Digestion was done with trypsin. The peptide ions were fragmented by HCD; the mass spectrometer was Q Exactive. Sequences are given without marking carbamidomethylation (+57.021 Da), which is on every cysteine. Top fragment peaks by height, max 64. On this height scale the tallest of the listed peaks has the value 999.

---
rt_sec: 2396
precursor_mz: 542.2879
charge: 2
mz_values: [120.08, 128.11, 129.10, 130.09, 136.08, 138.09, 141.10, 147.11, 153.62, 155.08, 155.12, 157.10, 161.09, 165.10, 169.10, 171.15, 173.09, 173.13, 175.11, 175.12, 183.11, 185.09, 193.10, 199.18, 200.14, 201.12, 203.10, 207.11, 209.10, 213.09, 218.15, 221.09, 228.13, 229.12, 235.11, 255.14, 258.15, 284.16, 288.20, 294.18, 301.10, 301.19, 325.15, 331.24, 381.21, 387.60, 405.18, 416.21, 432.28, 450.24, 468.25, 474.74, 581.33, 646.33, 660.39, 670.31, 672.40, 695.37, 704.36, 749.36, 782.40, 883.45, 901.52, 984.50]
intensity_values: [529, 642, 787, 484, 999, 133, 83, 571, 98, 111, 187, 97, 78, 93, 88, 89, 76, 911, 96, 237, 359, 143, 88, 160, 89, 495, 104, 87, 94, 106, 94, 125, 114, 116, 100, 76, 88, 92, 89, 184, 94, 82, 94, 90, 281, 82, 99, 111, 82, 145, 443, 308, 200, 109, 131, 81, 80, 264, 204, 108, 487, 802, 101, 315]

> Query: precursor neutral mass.
Using (m/z − 1.00728) × 2, the mass is 1082.561 Da.

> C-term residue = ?
Lysine, i.e. K.

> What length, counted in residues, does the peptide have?
It has 10 residues.

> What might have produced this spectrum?
1) VTTSNLSSFK: near certain, 99%

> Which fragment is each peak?
- 147.11: y1 +K
- 294.18: y2 +F
- 381.21: y3 +S
- 468.25: y4 +S
- 581.33: y5 +L
- 695.37: y6 +N
- 782.40: y7 +S
- 883.45: y8 +T
- 984.50: y9 +T
- 201.12: b2 +VT
- 129.10: y1-H2O
- 130.09: y1-NH3
- 450.24: y4-H2O
- 183.11: b2-H2O
- 284.16: b3-H2O
- 173.13: a2
- 175.11: int TT-CO
- 185.09: int TT-H2O
- 200.14: int NL-CO
- 203.10: int TT
- 207.11: int SF-CO
- 228.13: int NL
- 235.11: int SF
- 416.21: int TSNL
- 120.08: imm. F

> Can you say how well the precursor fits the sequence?
A theoretical m/z of 542.2877 puts the error at +0.4 ppm.

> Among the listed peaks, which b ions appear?
b2.

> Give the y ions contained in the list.
y1, y2, y3, y4, y5, y6, y7, y8 and y9.